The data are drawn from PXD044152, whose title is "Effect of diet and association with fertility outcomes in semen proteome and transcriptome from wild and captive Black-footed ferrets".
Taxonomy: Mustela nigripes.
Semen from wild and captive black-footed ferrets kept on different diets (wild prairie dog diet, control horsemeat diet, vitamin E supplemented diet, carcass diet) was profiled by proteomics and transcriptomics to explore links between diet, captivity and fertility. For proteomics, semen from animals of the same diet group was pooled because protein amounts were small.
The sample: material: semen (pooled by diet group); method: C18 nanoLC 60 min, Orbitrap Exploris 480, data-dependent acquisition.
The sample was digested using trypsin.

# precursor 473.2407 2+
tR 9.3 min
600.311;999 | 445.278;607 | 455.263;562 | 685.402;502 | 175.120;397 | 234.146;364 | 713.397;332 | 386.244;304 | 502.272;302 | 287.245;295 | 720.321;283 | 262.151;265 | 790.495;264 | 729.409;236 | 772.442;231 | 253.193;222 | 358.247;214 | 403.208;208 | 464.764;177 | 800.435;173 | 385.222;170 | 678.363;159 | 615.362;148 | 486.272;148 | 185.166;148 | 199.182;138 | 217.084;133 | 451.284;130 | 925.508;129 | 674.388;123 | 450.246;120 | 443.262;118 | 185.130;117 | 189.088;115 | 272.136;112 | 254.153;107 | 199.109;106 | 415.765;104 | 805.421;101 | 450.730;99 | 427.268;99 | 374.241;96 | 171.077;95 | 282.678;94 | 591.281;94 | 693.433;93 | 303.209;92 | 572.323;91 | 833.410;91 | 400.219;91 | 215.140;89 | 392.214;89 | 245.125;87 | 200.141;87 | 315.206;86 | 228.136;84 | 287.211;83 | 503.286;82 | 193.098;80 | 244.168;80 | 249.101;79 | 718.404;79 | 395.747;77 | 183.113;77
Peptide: TDNLVNNR
Estimated probability: 0.90
PTMs: none | Formula: C37H64N14O15 | Calculated mass: 944.4676 Da | Cleavages seen: 5 of 7 | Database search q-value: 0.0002 | Protein: Sodium/potassium-transporting ATPase subunit alpha (ATP1A4, M3YR39) | Residues: 849-856 | Order taken from the database: T1-D2
Peak labels: y1 (175.120) | a2 (189.088) | b2 (217.084) | y2-NH3 (272.136) | y3 (403.208) | y4 (502.272) | y5 (615.362) | y6 (729.409)